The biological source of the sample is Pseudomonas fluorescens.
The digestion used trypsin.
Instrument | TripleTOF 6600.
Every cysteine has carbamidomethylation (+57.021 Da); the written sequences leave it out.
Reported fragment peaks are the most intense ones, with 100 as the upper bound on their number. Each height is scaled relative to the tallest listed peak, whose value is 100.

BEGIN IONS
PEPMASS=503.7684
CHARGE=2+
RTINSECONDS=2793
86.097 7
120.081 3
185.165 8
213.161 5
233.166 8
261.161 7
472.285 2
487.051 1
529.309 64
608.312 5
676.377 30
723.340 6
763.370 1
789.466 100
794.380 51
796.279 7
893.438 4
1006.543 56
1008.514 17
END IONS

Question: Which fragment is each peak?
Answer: 608.312 (y5) | 723.340 (y6) | 794.380 (y7) | 893.438 (y8) | 213.161 (b2) | 185.165 (a2) | 86.097 (imm(L/I)) | 120.081 (imm(F))

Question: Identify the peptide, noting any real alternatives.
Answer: LVADSFAQR 99%

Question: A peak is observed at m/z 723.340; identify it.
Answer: That's y6 at m/z 723.340, in other words the last 6 residues (DSFAQR), charge 1+.

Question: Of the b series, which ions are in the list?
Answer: b2.

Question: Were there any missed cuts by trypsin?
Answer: Missed sites: 0.